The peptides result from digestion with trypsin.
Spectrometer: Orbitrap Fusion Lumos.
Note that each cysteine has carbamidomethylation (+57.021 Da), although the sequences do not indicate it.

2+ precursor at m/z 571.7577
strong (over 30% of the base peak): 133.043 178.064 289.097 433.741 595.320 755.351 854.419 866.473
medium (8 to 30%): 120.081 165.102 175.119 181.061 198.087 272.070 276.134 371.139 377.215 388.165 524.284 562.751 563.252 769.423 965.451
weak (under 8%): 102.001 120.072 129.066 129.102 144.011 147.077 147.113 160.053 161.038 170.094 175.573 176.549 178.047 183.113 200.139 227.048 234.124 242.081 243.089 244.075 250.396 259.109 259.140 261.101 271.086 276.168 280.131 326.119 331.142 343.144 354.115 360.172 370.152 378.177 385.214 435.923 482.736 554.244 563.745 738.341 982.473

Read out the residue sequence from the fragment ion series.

The precursor ion at m/z 571.7577 carries charge 2+, so its neutral mass is 1141.501 Da.

y ladder (C-terminus first), start = water + proton (19.018):
y1 175.119: +156.101 = R
y2 276.168: +101.049 = T
y3 377.215: +101.047 = T
y4 524.284: +147.069 = F
y5 595.320: +71.036 = A
y6 755.351: +160.031 = C(+57.02)
y7 854.419: +99.068 = V
y8 982.473: +128.054 = Q
MH+ - last y ion: 160.04 = C(+57.02)

b ladder from the N-terminus, baseline proton = 1.007:
b2 289.097: +288.090 = possibly C(+57.02) + Q (order not shown)
b3 388.165: +99.068 = V

Record: peptide CQVCAFTTR, matched; mass 1141.501 Da, calculated.

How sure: 99%
Assignments: 175.12 = y1, 276.17 = y2, 377.22 = y3, 524.28 = y4, 595.32 = y5, 755.35 = y6, 378.18 = y6^2, 854.42 = y7, 982.47 = y8, 289.10 = b2, 388.17 = b3, 259.14 = y2-NH3, 965.45 = y8-NH3, 482.74 = y8-H2O^2, 271.09 = b2-H2O, 272.07 = b2-NH3, 370.15 = b3-H2O, 371.14 = b3-NH3, 133.04 = a1, 261.10 = a2, 360.17 = a3, 562.75 = p-H2O^2, 331.14 = internal-VCA, 120.08 = F immonium, 563.25 = p-H2O^2 13C